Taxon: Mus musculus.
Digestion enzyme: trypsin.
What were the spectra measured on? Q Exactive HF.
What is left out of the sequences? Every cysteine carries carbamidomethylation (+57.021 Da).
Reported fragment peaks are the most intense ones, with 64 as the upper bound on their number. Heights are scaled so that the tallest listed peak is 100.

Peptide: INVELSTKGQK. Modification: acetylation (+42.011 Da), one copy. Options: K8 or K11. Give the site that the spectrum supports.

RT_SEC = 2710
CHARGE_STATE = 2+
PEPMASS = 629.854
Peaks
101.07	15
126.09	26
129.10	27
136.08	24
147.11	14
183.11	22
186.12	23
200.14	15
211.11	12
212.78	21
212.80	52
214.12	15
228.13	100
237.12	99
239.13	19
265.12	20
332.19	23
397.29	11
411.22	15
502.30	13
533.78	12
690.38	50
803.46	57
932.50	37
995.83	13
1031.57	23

INVELSTK(+42.01)GQK, modified at K8. When tested against y1+ at 147.11 and y3+ at 332.19, the placement at K8 holds and the placement at K11 does not.

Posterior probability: 0.99
Labelled peaks:
- imm(Q), 101.07
- imm(K(ac)-NH3), 126.09
- y1-H2O+, 129.10
- y1+, 147.11
- int NV-CO, 186.12
- a2+, 200.14
- b2-NH3+, 211.11
- int NV, 214.12
- b2+, 228.13
- y3+, 332.19
- y4+, 502.30
- y6+, 690.38
- y7+, 803.46
- y8+, 932.50
- y9+, 1031.57